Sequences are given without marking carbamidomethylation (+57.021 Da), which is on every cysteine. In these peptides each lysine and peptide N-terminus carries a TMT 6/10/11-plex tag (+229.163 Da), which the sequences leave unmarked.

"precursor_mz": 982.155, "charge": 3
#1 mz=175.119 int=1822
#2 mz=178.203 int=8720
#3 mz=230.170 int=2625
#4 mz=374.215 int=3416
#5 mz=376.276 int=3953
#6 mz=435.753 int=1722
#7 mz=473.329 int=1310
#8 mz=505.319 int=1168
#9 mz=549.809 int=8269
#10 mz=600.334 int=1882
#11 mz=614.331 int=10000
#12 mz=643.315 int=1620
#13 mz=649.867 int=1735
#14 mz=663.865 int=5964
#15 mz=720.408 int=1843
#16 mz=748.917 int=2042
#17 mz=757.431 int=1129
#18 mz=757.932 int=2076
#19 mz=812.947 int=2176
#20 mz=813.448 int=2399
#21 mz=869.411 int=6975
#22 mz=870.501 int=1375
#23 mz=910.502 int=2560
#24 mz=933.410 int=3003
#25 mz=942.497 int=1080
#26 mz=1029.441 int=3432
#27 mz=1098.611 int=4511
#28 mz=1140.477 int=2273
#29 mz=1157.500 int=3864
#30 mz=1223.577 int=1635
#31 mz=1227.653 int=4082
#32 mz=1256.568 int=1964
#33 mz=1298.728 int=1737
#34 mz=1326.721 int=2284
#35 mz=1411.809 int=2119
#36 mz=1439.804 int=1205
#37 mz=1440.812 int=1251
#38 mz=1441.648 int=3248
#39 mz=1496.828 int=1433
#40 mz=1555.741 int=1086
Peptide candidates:
- RVQQEIDEVIGQVQCPEM[+15.9949]ADQAR (0.90)
Chemical formula: C118[13C]4H203N36[15N]O43S2 | Backbone bonds with an ion: 10 of 22 | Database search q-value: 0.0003 | Protein: Cytochrome P450 (Cyp2d22, Q9JKY7) | Organism: Mus musculus | Observed mass: 2943.443 Da | Stretches of unproven order: R1-E5, I6-D7, V13-C15, P16-D20, Q21-A22
Labelled peaks: 614.331 [b8++] | 549.809 [b7++] | 869.411 [y8-CH4SO] | 663.865 [b9++] | 1098.611 [b7] | 1227.653 [b8] | 1157.500 [y10-CH4SO] | 1029.441 [y9-CH4SO] | 374.215 [y3] | 1441.648 [y13-CH4SO] | 933.410 [y8] | 230.170 [cleaved tag] | 813.448 [b12++ M+1] | 1326.721 [b9] | 812.947 [b12++] | 1411.809 [a10] | 748.917 [b11++] | 1256.568 [y11-CH4SO] | 720.408 [b10++] | 175.119 [y1] | 1298.728 [a9] | 435.753 [b5++] | 643.315 [y6-CH4SO] | 1496.828 [b11] | 870.501 [b5] | 1440.812 [b10 M+1] | 1439.804 [b10]

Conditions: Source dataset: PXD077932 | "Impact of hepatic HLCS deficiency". The specimen is from Mus musculus. Sample conditions: run type: fraction series; material: liver; genotype: Hlcs floxed; time: 24 h fasted; tmt mix: eGFP-injected control and iCre-injected Hlcs liver knockout; fraction: 18. Enzyme: trypsin. Recorded with HCD fragmentation (instrument: Orbitrap Fusion Lumos).